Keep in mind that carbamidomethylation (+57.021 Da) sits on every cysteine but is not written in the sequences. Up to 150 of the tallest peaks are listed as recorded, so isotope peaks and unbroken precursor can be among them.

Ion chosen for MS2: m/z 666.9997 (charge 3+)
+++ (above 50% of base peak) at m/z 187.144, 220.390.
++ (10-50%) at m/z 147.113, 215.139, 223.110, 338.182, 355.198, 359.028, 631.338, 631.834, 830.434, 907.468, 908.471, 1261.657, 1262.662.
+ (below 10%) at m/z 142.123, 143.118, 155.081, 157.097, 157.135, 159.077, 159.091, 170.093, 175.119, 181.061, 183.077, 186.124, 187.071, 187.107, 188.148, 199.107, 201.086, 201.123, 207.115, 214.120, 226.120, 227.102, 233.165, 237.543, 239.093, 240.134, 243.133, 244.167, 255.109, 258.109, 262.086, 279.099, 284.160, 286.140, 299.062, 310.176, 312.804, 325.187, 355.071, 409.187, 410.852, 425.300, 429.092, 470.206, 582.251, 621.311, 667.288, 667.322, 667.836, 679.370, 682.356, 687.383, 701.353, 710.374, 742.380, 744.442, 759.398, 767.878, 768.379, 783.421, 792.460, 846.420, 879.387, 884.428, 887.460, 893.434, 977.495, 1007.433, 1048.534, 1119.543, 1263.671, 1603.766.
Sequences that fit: {"TLSYDGTPEKPQVLCYK": "99%"}
Molecular formula: C89H139N21O29S | Explained intensity: 41% | Cleavages seen: 9 of 16 | Taxon: Toxoplasma gondii | Observed mass: 1997.977 Da | Specificity: one end was not made by the enzyme | Order not shown by the fragments: T1-L2, S3-Y4, G6-T7, P8-K10, P11-Q12, V13-L14
What each peak is: 187.144 a(2), 907.468 y(7), 215.139 b(2), 631.338 y(10)^2+, 1261.657 y(10), 908.471 y(7) M+1, 355.198 internal PEK, 1262.662 y(10) M+1, 631.834 y(10)^2+ M+1, 147.113 y(1), 470.206 y(3), 310.176 y(2), 768.379 y(13)^2+ M+1, 710.374 y(12)^2+, 767.878 y(13)^2+, 325.187 internal PQV, 1263.671 y(10) M+2, 682.356 y(5), 188.148 a(2) M+1, 701.353 y(12)-H2O^2+, 284.160 b(3)-H2O, 884.428 y(15)-NH3^2+

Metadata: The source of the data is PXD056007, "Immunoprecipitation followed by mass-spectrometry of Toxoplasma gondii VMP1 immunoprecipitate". Species of origin: Toxoplasma gondii RH. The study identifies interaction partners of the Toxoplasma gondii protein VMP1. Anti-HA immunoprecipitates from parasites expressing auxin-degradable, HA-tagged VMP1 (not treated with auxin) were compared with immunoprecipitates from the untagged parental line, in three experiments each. Recorded for this sample: strain: RH TIR1; material: tachyzoites grown in human foreskin fibroblasts; genotype: VMP1 auxin-inducible degron, HA-tagged; treatment: no auxin (IAA); time: 48 h post-infection; extract: anti-HA immunoprecipitate. The proteins were cleaved with trypsin. The fragmentation method was HCD, and the measurements were made on Q Exactive HF.